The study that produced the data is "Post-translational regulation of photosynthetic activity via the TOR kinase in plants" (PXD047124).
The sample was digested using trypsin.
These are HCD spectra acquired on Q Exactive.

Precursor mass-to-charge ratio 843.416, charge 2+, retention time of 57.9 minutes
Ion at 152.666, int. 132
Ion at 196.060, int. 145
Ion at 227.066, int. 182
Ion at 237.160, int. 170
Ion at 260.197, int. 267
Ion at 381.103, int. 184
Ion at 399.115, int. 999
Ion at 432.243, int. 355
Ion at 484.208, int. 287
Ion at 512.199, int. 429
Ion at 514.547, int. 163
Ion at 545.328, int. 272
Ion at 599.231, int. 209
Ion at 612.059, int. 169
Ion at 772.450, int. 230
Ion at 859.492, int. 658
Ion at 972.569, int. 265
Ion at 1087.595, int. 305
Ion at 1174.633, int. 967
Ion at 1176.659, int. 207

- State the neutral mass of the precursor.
  It comes to 1684.817 Da, via (m/z − 1.00728) × 2.

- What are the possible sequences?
  * [Gln->pyro-Glu]-QDDGLSDLSNLLGDLK - 99%

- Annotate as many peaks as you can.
  y2 at 260.197, y4 at 432.243, y5 at 545.328, y7 at 772.450, y8 at 859.492, y9 at 972.569, y10 at 1087.595, y11 at 1174.633, b2 at 227.066, b4 at 399.115, b5 at 512.199, b6 at 599.231, b4-H2O at 381.103

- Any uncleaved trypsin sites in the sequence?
  No missed cleavages.